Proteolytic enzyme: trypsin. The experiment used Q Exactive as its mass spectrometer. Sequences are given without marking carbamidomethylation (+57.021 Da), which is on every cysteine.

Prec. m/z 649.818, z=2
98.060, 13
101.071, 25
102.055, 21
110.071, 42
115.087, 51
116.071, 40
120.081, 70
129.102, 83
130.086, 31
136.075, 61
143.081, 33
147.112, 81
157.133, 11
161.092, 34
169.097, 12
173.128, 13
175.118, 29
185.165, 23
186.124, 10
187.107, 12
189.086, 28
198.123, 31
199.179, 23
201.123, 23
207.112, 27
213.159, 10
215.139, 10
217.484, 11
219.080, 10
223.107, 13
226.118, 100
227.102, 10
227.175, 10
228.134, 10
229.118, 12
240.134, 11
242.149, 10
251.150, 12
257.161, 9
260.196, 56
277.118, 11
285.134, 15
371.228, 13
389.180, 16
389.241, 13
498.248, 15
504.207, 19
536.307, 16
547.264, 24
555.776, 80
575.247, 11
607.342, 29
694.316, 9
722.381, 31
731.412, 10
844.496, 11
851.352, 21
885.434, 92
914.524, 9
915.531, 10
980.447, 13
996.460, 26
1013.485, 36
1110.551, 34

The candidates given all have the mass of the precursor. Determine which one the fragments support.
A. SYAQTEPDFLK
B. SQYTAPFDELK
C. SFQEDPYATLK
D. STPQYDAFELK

STPQYDAFELK (D). The b and y ion matches total 2 for A, 3 for B, 2 for C and 10 for D.

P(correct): 99%
Annotated peaks: internal PQ at 226.118, y7 at 885.434, y1-18 at 129.102, y1 at 147.112, y9^2+ at 555.776, imm(F) at 120.081, imm(Y) at 136.075, y2 at 260.196, y8 at 1013.485, a2 at 161.092, y9 at 1110.551, y1-17 at 130.086, internal PQ-28 at 198.123, y5 at 607.342, b2 at 189.086, y8-17 at 996.460, imm(Q) at 101.071, y9-17^2+ at 547.264, imm(E) at 102.055, internal PQYD at 504.207, y4 at 536.307, internal PQY at 389.180, y8-18^2+ at 498.248, y3 at 389.241, y3-18 at 371.228, internal FE at 277.118, internal PQYDA at 575.247